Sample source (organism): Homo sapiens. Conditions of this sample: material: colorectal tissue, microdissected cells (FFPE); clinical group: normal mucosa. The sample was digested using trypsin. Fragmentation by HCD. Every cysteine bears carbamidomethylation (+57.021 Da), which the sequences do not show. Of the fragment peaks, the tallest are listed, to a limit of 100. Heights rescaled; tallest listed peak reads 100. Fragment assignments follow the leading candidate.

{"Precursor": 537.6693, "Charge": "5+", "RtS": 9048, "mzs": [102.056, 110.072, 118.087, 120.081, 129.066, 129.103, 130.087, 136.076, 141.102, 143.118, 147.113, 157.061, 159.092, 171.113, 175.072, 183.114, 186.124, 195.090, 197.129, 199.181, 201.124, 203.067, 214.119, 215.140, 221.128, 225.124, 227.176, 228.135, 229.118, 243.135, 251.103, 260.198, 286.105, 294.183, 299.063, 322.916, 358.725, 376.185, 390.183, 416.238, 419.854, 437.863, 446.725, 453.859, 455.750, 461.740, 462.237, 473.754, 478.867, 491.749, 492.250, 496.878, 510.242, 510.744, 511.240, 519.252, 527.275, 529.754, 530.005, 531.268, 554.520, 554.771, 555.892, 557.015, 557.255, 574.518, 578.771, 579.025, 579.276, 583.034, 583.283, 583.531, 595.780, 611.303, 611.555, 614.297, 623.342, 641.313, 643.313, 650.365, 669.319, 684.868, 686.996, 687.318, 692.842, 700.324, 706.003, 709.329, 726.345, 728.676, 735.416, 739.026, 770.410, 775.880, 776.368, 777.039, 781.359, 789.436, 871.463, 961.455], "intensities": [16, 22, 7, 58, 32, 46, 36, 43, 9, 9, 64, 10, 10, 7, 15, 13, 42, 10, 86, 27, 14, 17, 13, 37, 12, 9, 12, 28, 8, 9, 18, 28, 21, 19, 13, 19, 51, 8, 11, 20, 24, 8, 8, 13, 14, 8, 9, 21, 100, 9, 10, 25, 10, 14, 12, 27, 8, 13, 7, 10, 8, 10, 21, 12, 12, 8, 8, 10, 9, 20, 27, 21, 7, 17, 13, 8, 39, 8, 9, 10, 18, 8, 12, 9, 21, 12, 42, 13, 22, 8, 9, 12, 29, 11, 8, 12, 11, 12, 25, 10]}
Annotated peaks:
mz,ion
147.113,y1
260.198,y2
358.725,y6(2+)
416.238,y7(2+)
473.754,y8(2+)
531.268,y9(2+)
669.319,y11(2+)
726.345,y12(2+)
775.880,y13(2+)
961.455,y16(2+)
641.313,y16(3+)
686.996,y17(3+)
706.003,y18(3+)
739.026,y19(3+)
777.039,y20(3+)
243.135,b2
129.103,y1-H2O
130.087,y1-NH3
225.124,b2-H2O
102.056,a1
215.140,a2
110.072,imm H
120.081,imm F
Proposed peptides:
1. EIINVGHSFHVNFEDN(deam)DNRSVLK | 0.95
Monoisotopic mass: 2683.2990 Da
Precursor mass error: +4.1 ppm
Bond coverage: 15 of 22
Protein: Carbonic anhydrase 1 (CA1, P00915)
Taxon: Homo sapiens
Order not fixed by the main ion series: E1-I2, S8-H10, F13-E14, N18-V21